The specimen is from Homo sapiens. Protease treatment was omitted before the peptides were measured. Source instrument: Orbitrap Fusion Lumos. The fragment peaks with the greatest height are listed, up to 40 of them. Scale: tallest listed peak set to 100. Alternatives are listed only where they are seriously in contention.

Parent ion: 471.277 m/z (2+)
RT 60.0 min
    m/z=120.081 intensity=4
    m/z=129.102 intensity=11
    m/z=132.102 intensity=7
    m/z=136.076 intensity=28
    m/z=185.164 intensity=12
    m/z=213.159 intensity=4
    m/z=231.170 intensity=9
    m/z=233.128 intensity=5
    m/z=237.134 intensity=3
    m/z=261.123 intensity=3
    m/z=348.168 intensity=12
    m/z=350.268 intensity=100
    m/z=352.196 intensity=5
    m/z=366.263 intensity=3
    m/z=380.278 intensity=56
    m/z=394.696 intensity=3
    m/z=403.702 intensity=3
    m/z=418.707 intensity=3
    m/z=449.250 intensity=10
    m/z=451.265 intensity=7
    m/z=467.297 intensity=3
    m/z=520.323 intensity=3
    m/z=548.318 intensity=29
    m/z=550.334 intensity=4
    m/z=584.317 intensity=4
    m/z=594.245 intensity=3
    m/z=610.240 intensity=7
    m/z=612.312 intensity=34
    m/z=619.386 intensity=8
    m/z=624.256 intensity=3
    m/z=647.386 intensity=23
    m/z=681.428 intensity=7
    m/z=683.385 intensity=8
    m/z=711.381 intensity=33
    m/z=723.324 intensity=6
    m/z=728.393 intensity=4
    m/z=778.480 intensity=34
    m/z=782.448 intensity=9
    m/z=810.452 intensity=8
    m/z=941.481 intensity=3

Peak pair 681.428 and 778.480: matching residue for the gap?
Spacing 97.052 -> proline (P), residue mass 97.053.

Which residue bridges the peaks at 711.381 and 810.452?
A residue mass of 99.068, that of valine (V), matches the observed gap of 99.071.

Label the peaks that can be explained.
mz,ion
132.102,y1
231.170,y2
467.297,y4
681.428,y6
778.480,y7
261.123,b2
612.312,b5
711.381,b6
810.452,b7
213.159,y2-H2O
233.128,a2
584.317,a5
683.385,a6
352.196,TLH internal
449.250,PTLH internal
451.265,TLHV internal
548.318,PTLHV internal
647.386,PTLHVV internal
136.076,imm Y

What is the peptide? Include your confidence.
YPTLHVVL
Match probability: 99%

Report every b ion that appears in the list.
b2, b5, b6 and b7.

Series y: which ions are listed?
y1, y2, y4, y6 and y7.

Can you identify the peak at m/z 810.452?
m/z 810.452 corresponds to b7, i.e. the first 7 residues (YPTLHVV), charge 1+.